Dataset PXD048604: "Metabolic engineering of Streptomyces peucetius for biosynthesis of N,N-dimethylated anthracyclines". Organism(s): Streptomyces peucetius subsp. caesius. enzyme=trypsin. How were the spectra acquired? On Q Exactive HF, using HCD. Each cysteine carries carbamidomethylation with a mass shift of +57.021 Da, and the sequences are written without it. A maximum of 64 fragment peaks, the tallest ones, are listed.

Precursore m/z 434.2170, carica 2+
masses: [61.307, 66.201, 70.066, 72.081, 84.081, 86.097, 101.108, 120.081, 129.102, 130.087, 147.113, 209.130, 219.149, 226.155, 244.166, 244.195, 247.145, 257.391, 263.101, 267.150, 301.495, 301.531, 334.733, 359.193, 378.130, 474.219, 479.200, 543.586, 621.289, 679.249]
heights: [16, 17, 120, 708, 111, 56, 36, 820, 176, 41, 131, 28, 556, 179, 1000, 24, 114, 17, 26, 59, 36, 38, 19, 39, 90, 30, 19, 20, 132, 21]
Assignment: VFFDDPK 99%
Calculated mass: 866.4174 Da; Error: +2.3 ppm; Matched intensity: 92%
Assigned peaks:
70.066 immonium P
72.081 immonium V
84.081 immonium K-NH3
101.108 immonium K
120.081 immonium F
129.102 y1-H2O
130.087 y1-NH3
147.113 y1
219.149 a2
226.155 y2-H2O
244.166 y2
247.145 b2
263.101 internal FD
359.193 y3
378.130 internal FDD
474.219 y4
621.289 y5